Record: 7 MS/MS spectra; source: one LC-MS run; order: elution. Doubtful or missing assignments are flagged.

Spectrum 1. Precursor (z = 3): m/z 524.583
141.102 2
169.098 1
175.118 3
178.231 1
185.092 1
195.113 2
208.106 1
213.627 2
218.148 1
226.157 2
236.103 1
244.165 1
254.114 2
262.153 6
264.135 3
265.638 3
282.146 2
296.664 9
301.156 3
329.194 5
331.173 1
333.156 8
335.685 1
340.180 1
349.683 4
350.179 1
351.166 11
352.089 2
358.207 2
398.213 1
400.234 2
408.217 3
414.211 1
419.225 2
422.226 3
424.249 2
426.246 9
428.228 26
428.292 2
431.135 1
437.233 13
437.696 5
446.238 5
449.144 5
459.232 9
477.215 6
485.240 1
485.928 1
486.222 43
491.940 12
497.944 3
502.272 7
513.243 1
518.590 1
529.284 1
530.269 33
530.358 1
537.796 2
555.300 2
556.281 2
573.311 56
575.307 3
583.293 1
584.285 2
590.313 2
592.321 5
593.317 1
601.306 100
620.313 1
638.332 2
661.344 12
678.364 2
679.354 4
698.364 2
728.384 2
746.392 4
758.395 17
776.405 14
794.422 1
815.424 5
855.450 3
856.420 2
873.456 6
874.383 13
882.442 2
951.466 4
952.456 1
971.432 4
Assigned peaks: y1 +R = 175.118, y3 +PG = 329.194, y4 +P = 426.246, y4^2 = 213.627, y5^2 +P = 262.153, y8 +PSS(ph) = 874.383, y8^2 = 437.696, y9 +P = 971.432, y9^2 = 486.222, b5 = 459.232, b6 +A = 530.269, b6^2 = 265.638, b7 +A = 601.306, b7^2 = 301.156, b8 +P = 698.364, b8^2 = 349.683, b9^2 +P = 398.213, b10 +S = 882.442, y6-H3PO4 = 592.321, y6-H3PO4^2 = 296.664, y7-H3PO4 = 679.354, y7-H3PO4^2 = 340.180, y8-H3PO4 = 776.405, y9-H3PO4 = 873.456, y9-H3PO4^2 = 437.233, y9-H2O^2 = 477.215, b6-NH3 = 513.243, b7-H2O = 583.293, b7-NH3 = 584.285, b11-H3PO4 = 951.466, a6 = 502.272, a7 = 573.311, internal AP-CO = 141.102, internal AP = 169.098, internal PS = 185.092, internal PP = 195.113, internal PPS-H2O = 264.135, internal PPS = 282.146, internal PSS(ph) = 352.089, internal PPSS(ph) = 449.144
Best match: RGSSAAAPPSS(ph)PPPGR
Probability: 0.99
Share of listed intensity explained: 70%
Protein match: Serine/threonine-protein kinase 32C (Stk32c, Q8QZV4)

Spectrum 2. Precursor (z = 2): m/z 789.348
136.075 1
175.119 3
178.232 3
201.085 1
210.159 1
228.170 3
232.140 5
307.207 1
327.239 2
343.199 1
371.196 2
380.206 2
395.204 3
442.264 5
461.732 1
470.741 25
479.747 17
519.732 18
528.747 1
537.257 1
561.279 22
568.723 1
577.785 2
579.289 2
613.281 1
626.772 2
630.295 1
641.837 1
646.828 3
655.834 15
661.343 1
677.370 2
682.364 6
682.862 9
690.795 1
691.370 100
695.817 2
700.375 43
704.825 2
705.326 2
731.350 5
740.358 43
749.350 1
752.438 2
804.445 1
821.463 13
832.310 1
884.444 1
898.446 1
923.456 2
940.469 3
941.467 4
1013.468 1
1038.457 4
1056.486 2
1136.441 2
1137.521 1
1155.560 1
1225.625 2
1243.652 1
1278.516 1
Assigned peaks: y1 +R = 175.119, y2 +G = 232.140, y3 +Y = 395.204, y9^2 = 568.723, b2 +VK = 228.170, b3 +V = 327.239, b4 +D = 442.264, b7 +GPR = 752.438, y5-H3PO4 = 561.279, y9-H3PO4 = 1038.457, y9-H3PO4^2 = 519.732, y11-H3PO4^2 = 626.772, b2-H2O = 210.159, b8-H3PO4 = 821.463, precursor-H3PO4^2 = 740.358, internal KVD = 343.199, imm. Y = 136.075
Best match: VKVDGPRS(ph)PS(ph)YGR
Probability: 0.99
Share of listed intensity explained: 32%
Protein match: Serine/arginine-rich splicing factor 1 (Srsf1, Q6PDM2)

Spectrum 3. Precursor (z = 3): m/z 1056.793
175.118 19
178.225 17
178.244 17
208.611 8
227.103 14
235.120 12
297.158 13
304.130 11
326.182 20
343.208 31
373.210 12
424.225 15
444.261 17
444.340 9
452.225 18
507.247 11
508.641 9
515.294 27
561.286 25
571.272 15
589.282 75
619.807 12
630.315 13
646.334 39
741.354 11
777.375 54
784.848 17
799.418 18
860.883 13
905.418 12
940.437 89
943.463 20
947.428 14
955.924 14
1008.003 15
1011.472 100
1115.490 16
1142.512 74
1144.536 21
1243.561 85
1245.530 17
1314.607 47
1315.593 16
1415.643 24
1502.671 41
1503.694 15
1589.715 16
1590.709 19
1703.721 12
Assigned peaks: y1 +R = 175.118, y3 +PA = 343.208, y4 +T = 444.261, y5 +A = 515.294, y6 +M = 646.334, y7 +M = 777.375, y8 +Y = 940.437, y9 +A = 1011.472, y10 +M = 1142.512, y11 +T = 1243.561, y12 +A = 1314.607, y13 +T = 1415.643, y14 +S = 1502.671, y15 +S = 1589.715, b4 = 452.225, b5 +H = 589.282, b7 +PL = 799.418, b9 +SG = 943.463, y3-NH3 = 326.182, b2-NH3 = 227.103, b3-H2O = 297.158, b5-H2O = 571.272, b12-H3PO4^2 = 619.807, b15-H3PO4^2 = 784.848, a5 = 561.286, internal HP = 235.120, internal ATM = 304.130, y15 iso1 = 1590.709
Best match: DKAHHPLSGS(ph)PEENSSTATMAYMMATPAR
Probability: 0.85
Other candidates: DKAHHPLS(ph)GSPEENSSTATMAYMMATPAR 0.10
Share of listed intensity explained: 77%
Protein match: Rho GTPase-activating protein 32 (Arhgap32, Q811P8)

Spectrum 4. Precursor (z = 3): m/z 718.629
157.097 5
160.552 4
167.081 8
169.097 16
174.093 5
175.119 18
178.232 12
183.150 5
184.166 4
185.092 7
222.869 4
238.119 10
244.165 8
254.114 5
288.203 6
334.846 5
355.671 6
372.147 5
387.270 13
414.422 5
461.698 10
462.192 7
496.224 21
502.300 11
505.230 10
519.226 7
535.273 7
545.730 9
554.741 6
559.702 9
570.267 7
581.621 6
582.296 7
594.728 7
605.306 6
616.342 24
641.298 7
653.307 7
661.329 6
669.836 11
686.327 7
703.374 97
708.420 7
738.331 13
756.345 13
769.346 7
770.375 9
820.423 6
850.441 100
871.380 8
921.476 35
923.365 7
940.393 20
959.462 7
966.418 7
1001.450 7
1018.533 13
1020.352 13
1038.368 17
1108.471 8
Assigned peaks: y1 +R = 175.119, y2 +I = 288.203, y3 +V = 387.270, y4 +D = 502.300, y5 +N = 616.342, y6 +S = 703.374, y7 +F = 850.441, y8 +A = 921.476, y9 +P = 1018.533, b5-H3PO4 = 570.267, b6-H3PO4 = 756.345, b8-H3PO4 = 1038.368, internal PA = 169.097
Best match: ETRNS(ph)WDS(ph)PAFSNDVIR
Probability: 0.70
Other candidates: ET(ph)RNSWDS(ph)PAFSNDVIR 0.30
Protein match: IQ motif and SEC7 domain-containing protein 1 (Iqsec1, Q8R0S2)

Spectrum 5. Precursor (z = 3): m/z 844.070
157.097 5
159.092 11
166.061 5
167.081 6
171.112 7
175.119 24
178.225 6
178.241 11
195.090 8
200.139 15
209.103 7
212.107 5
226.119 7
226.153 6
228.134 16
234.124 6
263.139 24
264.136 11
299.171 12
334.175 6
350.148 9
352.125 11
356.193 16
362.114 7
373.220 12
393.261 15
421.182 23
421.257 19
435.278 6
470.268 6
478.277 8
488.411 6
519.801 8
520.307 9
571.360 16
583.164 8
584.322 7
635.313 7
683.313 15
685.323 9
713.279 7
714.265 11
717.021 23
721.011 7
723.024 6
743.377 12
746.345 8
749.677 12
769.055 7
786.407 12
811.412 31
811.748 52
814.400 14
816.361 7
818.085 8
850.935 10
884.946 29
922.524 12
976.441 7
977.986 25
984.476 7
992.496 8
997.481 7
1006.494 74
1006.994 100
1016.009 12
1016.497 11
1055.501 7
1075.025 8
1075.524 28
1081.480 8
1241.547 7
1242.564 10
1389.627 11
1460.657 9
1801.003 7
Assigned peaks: y1 +R = 175.119, y3 +PT = 373.220, y5 +VV = 571.360, y8^2 +PRD = 470.268, y9^2 +V = 519.801, y10^2 +E = 584.322, y14^2 = 786.407, y18^2 = 1055.501, y19^3 +H = 749.677, b2 +GL = 171.112, b4 +LH = 421.257, b5 +G = 478.277, y3-NH3 = 356.193, y4-NH3^2 = 228.134, y8-NH3 = 922.524, y16-H3PO4^2 = 884.946, y17-H3PO4^2 = 977.986, y18-H3PO4^2 = 1006.494, y19-H3PO4^2 = 1075.025, a4 = 393.261, precursor-H3PO4^3 = 811.412, imm. W = 159.092, y9^2 iso1 = 520.307, precursor-H3PO4^3 iso1 = 811.748, y18-H3PO4^2 iso1 = 1006.994
Best match: GLLHGWS(ph)QSSTEEVPRDVVPTR
Probability: 0.80
Other candidates: something unlisted 0.20

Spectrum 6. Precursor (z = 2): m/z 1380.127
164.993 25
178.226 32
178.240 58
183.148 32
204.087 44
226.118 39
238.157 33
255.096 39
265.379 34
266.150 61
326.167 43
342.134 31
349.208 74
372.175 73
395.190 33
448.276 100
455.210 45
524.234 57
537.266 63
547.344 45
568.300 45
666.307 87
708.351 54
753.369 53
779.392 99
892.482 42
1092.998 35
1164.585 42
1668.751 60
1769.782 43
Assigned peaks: y3 +TTK = 349.208, y4 +V = 448.276, y5 +V = 547.344, y11 = 1164.585, y15 = 1668.751, y16 +T = 1769.782, b6-H3PO4 = 537.266, b7-H3PO4 = 666.307, b8-H3PO4 = 779.392, b9-H3PO4 = 892.482, internal EEL = 372.175, internal PVEE = 455.210, internal PVEEL = 568.300
Best match: AAS(ph)PVEELLTMEDEGNSDMLVVTTK
Probability: 0.90
Share of listed intensity explained: 54%
Protein match: Tax1-binding protein 1 homolog (Tax1bp1, Q3UKC1)

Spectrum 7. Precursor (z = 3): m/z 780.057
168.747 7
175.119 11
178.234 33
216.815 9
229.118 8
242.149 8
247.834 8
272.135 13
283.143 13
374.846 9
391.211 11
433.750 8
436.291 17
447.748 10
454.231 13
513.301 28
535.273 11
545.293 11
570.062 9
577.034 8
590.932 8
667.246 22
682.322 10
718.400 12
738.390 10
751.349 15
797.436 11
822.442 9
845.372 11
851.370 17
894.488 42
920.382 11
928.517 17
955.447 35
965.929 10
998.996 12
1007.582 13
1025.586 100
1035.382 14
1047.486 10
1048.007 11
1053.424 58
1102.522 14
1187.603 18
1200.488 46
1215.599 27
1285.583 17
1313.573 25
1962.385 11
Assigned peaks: y6 = 718.400, y8 +PI = 928.517, y9 +P = 1025.586, y9^2 = 513.301, b2 +RD = 272.135, b5 +S(ph)LD = 667.246, b7 +LA = 851.370, b9 +SD = 1053.424, b10 +F = 1200.488, b11 +L = 1313.573, b18^2 = 1047.486, y9-H2O = 1007.582, b8-H2O = 920.382, b9-H3PO4 = 955.447, b10-H3PO4 = 1102.522, b11-H3PO4 = 1215.599, a11 = 1285.583, internal LD = 229.118, internal PPIK = 436.291
Best match: RDS(ph)LDLASDFLPPIKETDLL
Probability: 0.90
Share of listed intensity explained: 57%
Protein match: Aquaporin-4 (Aqp4, A0A5F8MQ17)

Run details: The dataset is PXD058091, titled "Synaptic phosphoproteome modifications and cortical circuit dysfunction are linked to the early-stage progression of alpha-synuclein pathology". In terms of species, the sample is from Mus musculus. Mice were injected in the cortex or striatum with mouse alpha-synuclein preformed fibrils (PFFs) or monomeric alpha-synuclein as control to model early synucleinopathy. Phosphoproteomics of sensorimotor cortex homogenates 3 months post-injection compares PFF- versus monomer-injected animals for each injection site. Experimental condition: strain: C57; material: sensorimotor cortex homogenate; treatment: alpha-synuclein preformed fibrils; time: 3 months post-injection; extract: phosphopeptide enrichment (PolyMAC). Proteins were digested with trypsin. Instrument: Orbitrap Fusion Lumos, HCD.